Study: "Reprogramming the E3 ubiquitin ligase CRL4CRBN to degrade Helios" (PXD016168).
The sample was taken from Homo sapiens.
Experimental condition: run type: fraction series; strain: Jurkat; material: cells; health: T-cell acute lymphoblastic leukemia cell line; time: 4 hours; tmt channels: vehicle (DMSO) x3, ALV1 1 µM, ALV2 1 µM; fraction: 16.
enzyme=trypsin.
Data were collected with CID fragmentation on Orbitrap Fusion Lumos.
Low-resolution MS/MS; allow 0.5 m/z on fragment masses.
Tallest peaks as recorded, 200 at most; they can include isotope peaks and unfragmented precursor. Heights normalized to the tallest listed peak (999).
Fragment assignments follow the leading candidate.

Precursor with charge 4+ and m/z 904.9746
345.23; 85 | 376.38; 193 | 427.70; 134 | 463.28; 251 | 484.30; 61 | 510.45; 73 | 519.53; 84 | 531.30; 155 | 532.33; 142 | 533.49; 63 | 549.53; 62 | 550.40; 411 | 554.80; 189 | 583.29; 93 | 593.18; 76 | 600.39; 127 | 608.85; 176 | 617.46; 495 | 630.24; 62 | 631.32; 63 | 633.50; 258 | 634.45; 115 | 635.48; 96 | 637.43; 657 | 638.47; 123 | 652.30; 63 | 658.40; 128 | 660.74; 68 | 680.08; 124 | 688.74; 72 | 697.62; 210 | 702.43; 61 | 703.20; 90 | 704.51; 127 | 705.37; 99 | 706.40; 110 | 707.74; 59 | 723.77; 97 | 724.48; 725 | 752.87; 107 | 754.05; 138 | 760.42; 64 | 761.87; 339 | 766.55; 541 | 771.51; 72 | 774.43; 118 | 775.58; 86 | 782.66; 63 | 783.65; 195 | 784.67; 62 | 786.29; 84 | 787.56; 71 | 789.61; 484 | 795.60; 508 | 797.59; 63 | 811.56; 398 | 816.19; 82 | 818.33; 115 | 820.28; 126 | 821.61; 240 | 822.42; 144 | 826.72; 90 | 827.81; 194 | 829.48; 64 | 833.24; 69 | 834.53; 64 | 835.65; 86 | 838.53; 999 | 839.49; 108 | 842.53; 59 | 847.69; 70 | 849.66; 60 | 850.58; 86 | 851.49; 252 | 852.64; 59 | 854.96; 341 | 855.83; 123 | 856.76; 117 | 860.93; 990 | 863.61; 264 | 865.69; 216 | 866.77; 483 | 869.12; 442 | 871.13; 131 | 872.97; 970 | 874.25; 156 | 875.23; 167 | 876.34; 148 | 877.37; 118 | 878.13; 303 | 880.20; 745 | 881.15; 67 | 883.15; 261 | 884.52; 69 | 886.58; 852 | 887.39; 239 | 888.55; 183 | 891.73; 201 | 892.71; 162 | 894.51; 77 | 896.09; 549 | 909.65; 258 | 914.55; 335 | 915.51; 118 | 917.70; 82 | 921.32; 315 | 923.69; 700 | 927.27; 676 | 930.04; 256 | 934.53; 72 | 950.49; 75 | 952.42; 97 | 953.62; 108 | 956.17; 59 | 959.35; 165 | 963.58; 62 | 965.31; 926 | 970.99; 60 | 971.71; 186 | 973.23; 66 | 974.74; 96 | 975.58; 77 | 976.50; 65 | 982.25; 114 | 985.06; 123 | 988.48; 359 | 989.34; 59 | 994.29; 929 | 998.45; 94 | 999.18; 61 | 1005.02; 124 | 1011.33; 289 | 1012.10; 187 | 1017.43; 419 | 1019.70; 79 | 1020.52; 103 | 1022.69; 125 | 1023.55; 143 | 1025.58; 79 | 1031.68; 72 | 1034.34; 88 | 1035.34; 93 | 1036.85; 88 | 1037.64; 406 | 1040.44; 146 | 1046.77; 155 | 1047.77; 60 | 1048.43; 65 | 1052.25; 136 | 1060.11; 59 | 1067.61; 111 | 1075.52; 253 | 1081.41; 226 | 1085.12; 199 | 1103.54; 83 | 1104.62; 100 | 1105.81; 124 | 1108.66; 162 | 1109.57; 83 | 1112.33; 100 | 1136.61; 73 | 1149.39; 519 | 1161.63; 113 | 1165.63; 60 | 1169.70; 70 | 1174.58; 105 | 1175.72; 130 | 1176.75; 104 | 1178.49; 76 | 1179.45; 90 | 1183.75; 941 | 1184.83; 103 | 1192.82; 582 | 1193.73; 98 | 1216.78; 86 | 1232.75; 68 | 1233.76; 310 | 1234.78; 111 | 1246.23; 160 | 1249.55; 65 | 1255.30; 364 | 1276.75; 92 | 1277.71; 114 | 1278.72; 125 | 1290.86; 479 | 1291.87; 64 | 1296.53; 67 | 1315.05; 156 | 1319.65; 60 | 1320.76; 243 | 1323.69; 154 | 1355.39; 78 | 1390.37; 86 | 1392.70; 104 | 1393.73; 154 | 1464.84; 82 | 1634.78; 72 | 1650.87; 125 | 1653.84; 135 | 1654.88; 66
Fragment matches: y1+ at 376.38 | y2+ at 463.28 | y8++ at 519.53 | y3+ at 550.40 | y10++ at 617.46 | y4+ at 637.43 | y4+ isotope at 638.47 | b5+ at 658.40 | y5+ at 724.48 | b20+++ at 766.55 | b6+ at 771.51 | b21+++ at 795.60 | b14++ at 811.56 | y6+ at 838.53 | y6+ isotope at 839.49 | b23+++ at 860.93 | b15++ at 880.20 | y15++ at 886.58 | y7+ at 909.65 | b16++ at 923.69 | b25+++ at 927.27 | y16++ at 930.04 | b8-H2O+ at 953.62 | b26+++ at 965.31 | b8+ at 971.71 | b27+++ at 994.29 | y8-H2O+ at 1019.70 | b18++ or y8-NH3+ at 1020.52 | y8+ at 1037.64 | b19++ at 1085.12 | b9+ at 1108.66 | b9+ isotope at 1109.57 | y19++ at 1112.33 | y9+ at 1136.61 | b20++ at 1149.39 | b10+ at 1165.63 | b21++ at 1192.82 | y10+ at 1233.76 | y10+ isotope at 1234.78 | y22++ at 1255.30 | b23++ at 1290.86 | y11+ at 1320.76 | y23++ at 1323.69 | b25++ at 1390.37
Proposed peptides: {"[TMT6plex]-GGQVSLTVHGTQQVHSPPEQSPVQANSSSSK[TMT6plex]": "99%"}
Modified residues: a TMT 6/10/11-plex tag on the N-terminus and a TMT 6/10/11-plex tag on K31; Mass error: +1.3 ppm; Explained intensity: 43%; Precursor neutral mass: 3615.869 Da; Residues whose order the peaks leave open: G1-S5, T7-V8, T11-Q12, Q13-V14, P17-E19